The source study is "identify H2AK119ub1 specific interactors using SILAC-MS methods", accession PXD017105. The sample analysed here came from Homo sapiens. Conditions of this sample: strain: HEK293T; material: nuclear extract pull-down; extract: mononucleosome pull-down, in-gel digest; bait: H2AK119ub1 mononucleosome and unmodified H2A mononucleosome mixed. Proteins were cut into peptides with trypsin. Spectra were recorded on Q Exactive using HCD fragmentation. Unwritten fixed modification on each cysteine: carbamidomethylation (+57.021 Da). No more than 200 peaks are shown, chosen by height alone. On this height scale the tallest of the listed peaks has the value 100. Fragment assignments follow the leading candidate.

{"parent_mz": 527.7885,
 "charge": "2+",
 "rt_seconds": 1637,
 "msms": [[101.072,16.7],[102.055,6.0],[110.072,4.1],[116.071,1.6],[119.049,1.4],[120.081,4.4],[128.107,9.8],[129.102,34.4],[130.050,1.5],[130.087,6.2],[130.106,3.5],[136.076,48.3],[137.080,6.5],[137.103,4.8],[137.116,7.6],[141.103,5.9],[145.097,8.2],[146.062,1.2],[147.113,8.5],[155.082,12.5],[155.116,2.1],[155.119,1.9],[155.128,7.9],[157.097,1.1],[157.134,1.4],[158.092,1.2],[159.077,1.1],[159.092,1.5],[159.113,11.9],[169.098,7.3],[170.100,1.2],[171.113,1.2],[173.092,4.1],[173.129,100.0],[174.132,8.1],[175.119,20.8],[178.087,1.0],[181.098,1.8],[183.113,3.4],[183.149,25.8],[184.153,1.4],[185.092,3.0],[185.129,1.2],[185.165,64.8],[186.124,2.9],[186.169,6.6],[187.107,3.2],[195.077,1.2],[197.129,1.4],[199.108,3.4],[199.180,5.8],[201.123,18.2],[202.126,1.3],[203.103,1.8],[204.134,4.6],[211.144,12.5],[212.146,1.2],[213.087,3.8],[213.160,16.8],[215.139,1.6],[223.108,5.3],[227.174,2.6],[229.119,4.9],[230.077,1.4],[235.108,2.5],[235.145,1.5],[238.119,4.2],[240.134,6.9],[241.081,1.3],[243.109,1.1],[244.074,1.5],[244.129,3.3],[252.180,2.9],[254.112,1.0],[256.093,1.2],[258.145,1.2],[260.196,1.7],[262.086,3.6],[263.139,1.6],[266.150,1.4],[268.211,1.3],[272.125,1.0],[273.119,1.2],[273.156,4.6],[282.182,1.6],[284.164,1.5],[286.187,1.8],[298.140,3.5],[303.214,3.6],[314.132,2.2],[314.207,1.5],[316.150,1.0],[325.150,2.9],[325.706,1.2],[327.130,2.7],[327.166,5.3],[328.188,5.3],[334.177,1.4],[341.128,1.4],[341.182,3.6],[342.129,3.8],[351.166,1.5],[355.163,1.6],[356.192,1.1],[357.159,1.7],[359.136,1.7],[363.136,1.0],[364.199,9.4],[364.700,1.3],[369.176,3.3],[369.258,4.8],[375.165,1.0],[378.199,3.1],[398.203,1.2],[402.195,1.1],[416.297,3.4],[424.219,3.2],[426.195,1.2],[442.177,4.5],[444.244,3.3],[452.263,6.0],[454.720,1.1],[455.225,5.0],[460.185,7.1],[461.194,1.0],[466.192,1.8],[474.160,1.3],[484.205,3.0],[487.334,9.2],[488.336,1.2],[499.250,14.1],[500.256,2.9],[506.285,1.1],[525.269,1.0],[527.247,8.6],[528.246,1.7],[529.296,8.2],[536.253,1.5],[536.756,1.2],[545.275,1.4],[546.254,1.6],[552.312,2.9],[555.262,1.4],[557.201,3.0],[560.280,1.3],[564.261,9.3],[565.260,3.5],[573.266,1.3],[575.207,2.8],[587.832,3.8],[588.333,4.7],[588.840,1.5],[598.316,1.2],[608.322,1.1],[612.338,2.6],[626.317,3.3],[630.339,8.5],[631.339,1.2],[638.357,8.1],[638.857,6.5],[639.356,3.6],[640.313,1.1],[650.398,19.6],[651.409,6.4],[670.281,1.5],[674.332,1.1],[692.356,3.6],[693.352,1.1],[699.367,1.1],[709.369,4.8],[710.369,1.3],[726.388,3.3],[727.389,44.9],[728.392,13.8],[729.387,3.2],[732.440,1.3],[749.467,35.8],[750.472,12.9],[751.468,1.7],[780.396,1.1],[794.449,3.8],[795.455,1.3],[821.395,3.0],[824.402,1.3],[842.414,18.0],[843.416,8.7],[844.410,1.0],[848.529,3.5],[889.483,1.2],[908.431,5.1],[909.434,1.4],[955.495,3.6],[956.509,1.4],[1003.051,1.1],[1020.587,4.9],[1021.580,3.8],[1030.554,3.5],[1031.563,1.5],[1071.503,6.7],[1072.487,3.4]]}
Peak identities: [(185.17, "a2"), (727.39, "y6"), (842.41, "y7"), (213.16, "b2"), (728.39, "y6 M+1"), (364.20, "y6^2"), (843.42, "y7 M+1"), (630.34, "y5"), (155.13, "y1"), (137.12, "y1-H2O"), (460.19, "int. PTCT"), (186.17, "a2 M+1"), (328.19, "b3"), (369.26, "y3"), (709.37, "y6-H2O"), (955.50, "y8"), (612.34, "y5-H2O"), (359.14, "int. PTC"), (341.13, "int. PTC-H2O"), (824.40, "y7-H2O"), (364.70, "y6^2 M+1"), (710.37, "y6-H2O M+1"), (268.21, "y2"), (631.34, "y5 M+1"), (363.14, "int. TCT")]
Best match: VLDPTCTIK[Label:13C(6)15N(2)]
Estimated confidence: very strong, 99%
Not ruled out: nothing close
Modified residues: a heavy SILAC label on K9
Monoisotopic mass: 1053.5620 Da
Matched intensity: 22%
Bond coverage: 7 of 8
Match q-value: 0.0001
From protein: U3 small nucleolar RNA-associated protein 15 homolog (UTP15, Q8TED0)
Measured neutral mass: 1053.562 Da
Order not fixed by the main ion series: T5-C6